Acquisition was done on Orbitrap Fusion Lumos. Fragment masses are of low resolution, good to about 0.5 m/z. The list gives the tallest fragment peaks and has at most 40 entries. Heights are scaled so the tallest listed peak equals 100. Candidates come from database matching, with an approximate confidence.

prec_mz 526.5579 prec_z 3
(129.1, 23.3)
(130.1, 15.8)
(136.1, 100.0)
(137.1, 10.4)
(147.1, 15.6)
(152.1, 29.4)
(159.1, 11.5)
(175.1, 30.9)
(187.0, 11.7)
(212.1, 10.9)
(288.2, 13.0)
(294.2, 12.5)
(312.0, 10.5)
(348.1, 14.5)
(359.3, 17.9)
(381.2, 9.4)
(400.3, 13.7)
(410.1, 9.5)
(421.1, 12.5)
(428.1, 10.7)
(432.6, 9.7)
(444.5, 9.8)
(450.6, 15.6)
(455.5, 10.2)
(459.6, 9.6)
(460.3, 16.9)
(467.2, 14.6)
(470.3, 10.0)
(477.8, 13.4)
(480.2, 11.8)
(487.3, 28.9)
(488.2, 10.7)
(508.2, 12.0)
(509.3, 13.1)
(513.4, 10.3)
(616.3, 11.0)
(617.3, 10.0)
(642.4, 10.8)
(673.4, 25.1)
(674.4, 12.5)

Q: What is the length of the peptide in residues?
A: 15 residues in total.

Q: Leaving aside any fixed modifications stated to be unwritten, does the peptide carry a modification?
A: Yes, as follows: phosphorylation on S5.

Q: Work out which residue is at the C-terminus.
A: Residue: arginine (R).

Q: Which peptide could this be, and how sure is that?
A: DPNAS(+79.97)PGDAGEQAIR
Estimated confidence: 0.99

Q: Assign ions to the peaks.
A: 175.1: y_1, 487.3: y_4, 673.4: y_6, 359.3: y_3, 467.2: b_5-H3PO4, 288.2: y_2, 674.4: y_6 M+1, 616.3: y_5, 488.2: y_4 M+1

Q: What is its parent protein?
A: Vinculin (Vcl, Q64727), residues 286 to 300.

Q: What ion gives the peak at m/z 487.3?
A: The ion observed at m/z 487.3 is y_4. It represents the last 4 residues (QAIR), charge 1+.